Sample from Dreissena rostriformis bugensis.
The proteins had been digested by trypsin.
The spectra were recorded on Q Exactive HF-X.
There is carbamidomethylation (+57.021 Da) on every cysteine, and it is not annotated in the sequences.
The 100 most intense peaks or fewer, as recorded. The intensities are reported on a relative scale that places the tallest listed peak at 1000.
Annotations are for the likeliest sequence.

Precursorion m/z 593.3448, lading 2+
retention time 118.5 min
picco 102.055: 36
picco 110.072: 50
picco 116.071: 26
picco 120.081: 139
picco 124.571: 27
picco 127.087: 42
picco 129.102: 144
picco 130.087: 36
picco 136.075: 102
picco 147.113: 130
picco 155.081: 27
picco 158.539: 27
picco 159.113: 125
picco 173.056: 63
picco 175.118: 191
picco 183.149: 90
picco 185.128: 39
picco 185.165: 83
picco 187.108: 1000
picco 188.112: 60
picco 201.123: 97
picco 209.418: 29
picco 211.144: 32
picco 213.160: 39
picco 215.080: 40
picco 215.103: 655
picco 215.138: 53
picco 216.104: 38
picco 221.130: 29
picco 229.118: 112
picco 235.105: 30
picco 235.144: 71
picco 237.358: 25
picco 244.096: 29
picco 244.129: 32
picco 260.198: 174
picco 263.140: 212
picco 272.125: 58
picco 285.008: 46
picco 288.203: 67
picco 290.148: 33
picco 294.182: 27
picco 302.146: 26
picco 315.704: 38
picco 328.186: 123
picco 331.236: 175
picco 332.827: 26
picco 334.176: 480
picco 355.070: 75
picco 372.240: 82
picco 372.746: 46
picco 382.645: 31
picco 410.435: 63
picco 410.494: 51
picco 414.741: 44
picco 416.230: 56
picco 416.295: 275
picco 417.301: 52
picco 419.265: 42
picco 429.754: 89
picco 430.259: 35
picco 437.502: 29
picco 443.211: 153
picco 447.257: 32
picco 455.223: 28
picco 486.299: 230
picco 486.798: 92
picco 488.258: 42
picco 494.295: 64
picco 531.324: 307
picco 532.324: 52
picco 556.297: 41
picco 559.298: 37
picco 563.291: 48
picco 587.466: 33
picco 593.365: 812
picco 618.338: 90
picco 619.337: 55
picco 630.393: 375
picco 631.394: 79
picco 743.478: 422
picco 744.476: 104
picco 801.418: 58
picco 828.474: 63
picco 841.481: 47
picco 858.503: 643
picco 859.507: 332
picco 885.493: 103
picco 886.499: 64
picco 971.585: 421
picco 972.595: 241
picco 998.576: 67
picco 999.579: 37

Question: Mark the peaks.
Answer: 175.118 (y1 +R), 288.203 (y2 +L), 416.295 (y3 +K), 531.324 (y4 +D), 630.393 (y5 +V), 315.704 (y5 2+), 743.478 (y6 +L), 372.240 (y6 2+), 858.503 (y7 +D), 429.754 (y7 2+), 971.585 (y8 +L), 486.299 (y8 2+), 215.103 (b2 +DV), 328.186 (b3 +L), 443.211 (b4 +D), 556.297 (b5 +L), 841.481 (y7-NH3), 187.108 (a2), 185.165 (int(VL-CO)), 201.123 (int(LD-CO)), 213.160 (int(VL)), 229.118 (int(LD)), 244.129 (int(DK)), 188.112 (a2 isotope), 216.104 (b2 isotope), 417.301 (y3 isotope), 430.259 (y7 2+ isotope), 486.798 (y8 2+ isotope), 532.324 (y4 isotope), 631.394 (y5 isotope), 744.476 (y6 isotope), 859.507 (y7 isotope), 972.595 (y8 isotope)

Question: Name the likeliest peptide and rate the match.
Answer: DVLDLVDKLR
Confidence: 0.99

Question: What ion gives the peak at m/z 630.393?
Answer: Assignment for m/z 630.393: y5, i.e. the last 5 residues (VDKLR), charge 1+.